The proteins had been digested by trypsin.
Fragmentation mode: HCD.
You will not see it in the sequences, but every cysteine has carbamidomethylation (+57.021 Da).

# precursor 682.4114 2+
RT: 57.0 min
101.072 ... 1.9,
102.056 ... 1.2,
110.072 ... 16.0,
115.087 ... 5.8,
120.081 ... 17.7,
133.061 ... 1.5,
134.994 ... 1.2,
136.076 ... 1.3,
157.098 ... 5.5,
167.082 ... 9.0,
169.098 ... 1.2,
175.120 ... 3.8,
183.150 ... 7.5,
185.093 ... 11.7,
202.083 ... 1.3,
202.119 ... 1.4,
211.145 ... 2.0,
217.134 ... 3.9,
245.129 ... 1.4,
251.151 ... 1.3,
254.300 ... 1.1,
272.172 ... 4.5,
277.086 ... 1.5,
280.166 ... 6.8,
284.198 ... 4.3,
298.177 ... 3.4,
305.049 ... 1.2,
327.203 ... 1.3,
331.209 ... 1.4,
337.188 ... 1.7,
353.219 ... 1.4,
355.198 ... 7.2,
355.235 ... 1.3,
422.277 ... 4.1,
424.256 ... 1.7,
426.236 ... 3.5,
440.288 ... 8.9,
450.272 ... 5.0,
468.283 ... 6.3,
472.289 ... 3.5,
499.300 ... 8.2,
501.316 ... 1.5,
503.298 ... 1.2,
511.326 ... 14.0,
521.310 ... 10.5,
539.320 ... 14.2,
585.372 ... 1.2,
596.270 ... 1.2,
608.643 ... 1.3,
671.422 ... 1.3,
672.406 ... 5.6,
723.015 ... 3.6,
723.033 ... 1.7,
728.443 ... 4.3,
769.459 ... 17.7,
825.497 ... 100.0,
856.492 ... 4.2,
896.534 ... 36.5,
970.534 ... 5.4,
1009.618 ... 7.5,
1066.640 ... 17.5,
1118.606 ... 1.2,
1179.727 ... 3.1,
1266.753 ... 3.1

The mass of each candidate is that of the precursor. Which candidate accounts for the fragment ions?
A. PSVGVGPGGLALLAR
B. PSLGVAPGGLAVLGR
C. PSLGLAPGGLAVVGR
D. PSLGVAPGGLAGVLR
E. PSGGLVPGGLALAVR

Select C (PSLGLAPGGLAVVGR).

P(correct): 99%
Ions assigned: 157.098 a2; 167.082 b2-H2O; 169.098 internal AP; 175.120 y1; 185.093 b2; 280.166 b3-H2O; 284.198 internal LGL; 298.177 b3; 327.203 a4; 331.209 y3; 337.188 b4-H2O; 355.198 b4; 355.235 internal LGLA; 440.288 a5; 450.272 b5-H2O; 468.283 b5; 501.316 y5; 511.326 a6; 521.310 b6-H2O; 539.320 b6; 671.422 y7; 728.443 y8; 825.497 y9; 896.534 y10; 1009.618 y11; 1066.640 y12; 1179.727 y13; 1266.753 y14